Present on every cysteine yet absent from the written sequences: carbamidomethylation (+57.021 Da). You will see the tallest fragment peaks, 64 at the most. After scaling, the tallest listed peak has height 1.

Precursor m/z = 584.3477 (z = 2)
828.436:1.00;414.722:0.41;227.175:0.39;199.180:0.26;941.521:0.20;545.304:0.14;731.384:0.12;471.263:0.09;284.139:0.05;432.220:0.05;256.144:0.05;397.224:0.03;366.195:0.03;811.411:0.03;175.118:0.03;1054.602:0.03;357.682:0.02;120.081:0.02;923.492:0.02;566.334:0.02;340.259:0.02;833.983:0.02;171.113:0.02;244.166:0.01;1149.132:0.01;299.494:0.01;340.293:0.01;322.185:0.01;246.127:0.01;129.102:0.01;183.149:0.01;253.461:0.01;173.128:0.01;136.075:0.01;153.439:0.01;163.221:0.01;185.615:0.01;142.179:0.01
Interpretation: ILLLIFS[Phospho]IR (very likely)
Modified residues: phosphorylation on S7 | Molecular formula: C54H95N12O14P | Calculated monoisotopic mass: 1166.6828 Da | Mass error: -1.7 ppm | Precursor neutral mass: 1166.681 Da
Interpreted peaks: y1 = 175.118 | y6 = 828.436 | y6++ = 414.722 | y7 = 941.521 | y7++ = 471.263 | y8 = 1054.602 | b2 = 227.175 | b3 = 340.259 | y6-NH3 = 811.411 | a2 = 199.180 | F immonium = 120.081

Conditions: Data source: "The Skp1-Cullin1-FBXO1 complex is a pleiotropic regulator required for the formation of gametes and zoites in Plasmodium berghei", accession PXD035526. organism=Plasmodium berghei anka. The study examines the role of the SKP1/Cullin1/FBXO1 E3 ubiquitin ligase complex across Plasmodium berghei development. These runs are anti-HA co-immunoprecipitations of HA-tagged complex components (for example RBX1, SKP1, FBXO1, FBXL2, CDPK1) from purified gametocytes or ookinetes, compared with untagged wild-type controls, to identify interacting proteins. Recorded for this sample: strain: ANKA; extract: anti-HA co-immunoprecipitation.